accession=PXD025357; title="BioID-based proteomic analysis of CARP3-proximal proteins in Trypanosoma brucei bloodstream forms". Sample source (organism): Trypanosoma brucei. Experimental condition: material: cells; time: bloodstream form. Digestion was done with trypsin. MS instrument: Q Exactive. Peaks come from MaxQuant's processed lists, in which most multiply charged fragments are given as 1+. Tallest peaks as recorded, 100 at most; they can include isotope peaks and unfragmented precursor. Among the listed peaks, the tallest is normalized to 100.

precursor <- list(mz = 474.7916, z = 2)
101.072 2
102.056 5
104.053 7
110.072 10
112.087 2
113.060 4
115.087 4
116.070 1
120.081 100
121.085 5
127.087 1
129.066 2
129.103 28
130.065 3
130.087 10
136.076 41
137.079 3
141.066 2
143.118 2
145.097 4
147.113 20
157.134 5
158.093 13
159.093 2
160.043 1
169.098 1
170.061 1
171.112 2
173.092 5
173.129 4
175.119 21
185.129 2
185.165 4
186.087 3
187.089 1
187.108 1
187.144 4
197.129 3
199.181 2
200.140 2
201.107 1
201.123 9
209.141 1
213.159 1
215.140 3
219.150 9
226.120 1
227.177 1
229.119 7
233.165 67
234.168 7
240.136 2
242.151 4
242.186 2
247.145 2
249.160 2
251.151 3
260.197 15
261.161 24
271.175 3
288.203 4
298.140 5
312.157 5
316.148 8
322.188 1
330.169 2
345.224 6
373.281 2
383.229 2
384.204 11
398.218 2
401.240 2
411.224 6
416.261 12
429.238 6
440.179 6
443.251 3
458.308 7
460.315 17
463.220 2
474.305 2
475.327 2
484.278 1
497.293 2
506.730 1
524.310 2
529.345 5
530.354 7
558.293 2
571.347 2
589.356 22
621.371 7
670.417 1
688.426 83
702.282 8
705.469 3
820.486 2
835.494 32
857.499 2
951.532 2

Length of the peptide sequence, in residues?
Residue count: 8.

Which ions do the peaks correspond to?
y1 147.11, y2 260.20, y3 373.28, y4 460.32, y5 589.36, y6 688.43, y7 835.49, b2 261.16, y1-H2O 129.10, y1-NH3 130.09, y2-H2O 242.19, y5-H2O 571.35, y6-H2O 670.42, b5-H2O 558.29, a2 233.17, internal SL-CO 173.13, internal LL-CO 199.18, internal SL 201.12, internal FV-CO 219.15, internal LL 227.18, internal VE 229.12, internal FV 247.15, internal VES-H2O 298.14, internal ESL-H2O 312.16, internal VES 316.15, internal ESL 330.17, internal VESL 429.24, internal ESLL 443.25, internal FVES 463.22, immonium E 102.06, immonium F 120.08, immonium F iso1 121.09, a2 iso1 234.17

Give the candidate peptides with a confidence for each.
LFVESLLK (99%)

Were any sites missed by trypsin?
Count: 0.